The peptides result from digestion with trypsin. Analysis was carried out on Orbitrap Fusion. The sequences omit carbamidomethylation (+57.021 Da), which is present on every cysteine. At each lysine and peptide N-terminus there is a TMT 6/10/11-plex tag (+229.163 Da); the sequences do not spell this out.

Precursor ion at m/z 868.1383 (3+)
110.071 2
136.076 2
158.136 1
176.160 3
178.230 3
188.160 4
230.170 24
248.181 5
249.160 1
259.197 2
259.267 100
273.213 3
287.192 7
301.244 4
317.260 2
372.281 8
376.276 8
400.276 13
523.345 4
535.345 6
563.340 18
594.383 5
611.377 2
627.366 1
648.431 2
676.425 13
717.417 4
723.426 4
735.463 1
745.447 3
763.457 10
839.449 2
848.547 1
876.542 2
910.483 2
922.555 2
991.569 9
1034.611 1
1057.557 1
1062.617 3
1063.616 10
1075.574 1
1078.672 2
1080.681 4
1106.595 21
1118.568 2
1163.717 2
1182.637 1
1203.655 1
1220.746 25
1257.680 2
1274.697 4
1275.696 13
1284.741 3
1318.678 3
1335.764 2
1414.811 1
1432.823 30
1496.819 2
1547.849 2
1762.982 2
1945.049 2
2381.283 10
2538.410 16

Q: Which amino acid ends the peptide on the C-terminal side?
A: K, lysine.

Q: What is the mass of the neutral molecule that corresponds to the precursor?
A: First m/z − 1.00728, then × 3: 2601.393 Da.

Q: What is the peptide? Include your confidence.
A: GLYLSIDDPDGM(+15.99)KEAFK
Estimated confidence: 99%

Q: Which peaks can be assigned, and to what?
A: 376.276: y1, 523.345: y2, 594.383: y3, 723.426: y4, 1080.681: y5, 1284.741: y7, 1496.819: y9, 287.192: b1, 400.276: b2, 563.340: b3, 676.425: b4, 763.457: b5, 876.542: b6, 991.569: b7, 1106.595: b8, 1203.655: b9, 1318.678: b10, 1163.717: y6-CH4SO, 1220.746: y7-CH4SO, 1335.764: y8-CH4SO, 1432.823: y9-CH4SO, 1547.849: y10-CH4SO, 745.447: b5-H2O, 1945.049: b14-CH4SO, 259.197: a1, 372.281: a2, 535.345: a3, 648.431: a4, 735.463: a5, 848.547: a6, 136.076: imm Y, 230.170: tag ion

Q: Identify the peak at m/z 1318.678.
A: That peak, m/z 1318.678, is b10: the first 10 residues (GLYLSIDDPD), charge 1+.

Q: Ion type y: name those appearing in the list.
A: y1, y2, y3, y4, y5, y7 and y9.